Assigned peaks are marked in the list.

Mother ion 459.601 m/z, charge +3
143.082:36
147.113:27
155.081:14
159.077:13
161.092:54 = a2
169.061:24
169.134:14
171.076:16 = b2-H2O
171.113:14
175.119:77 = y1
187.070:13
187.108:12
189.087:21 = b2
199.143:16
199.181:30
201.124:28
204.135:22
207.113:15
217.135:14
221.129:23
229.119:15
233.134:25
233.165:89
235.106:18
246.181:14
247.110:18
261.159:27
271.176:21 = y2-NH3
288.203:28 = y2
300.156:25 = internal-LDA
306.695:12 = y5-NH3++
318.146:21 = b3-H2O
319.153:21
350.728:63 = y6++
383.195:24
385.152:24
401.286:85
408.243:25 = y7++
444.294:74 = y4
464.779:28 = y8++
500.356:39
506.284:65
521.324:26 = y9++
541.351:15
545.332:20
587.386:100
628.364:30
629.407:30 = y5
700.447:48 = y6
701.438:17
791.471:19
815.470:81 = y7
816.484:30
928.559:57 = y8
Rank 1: STFILDAK[+57.0215]GVLR
P(correct): 75%

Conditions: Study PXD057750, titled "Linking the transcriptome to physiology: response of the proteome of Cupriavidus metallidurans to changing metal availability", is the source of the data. The material is from Cupriavidus metallidurans CH34. Recorded for this sample: medium: Tris-buffered mineral salt medium with sodium gluconate. Enzymatic digestion was performed using trypsin. Acquisition: HCD on Orbitrap Exploris 480.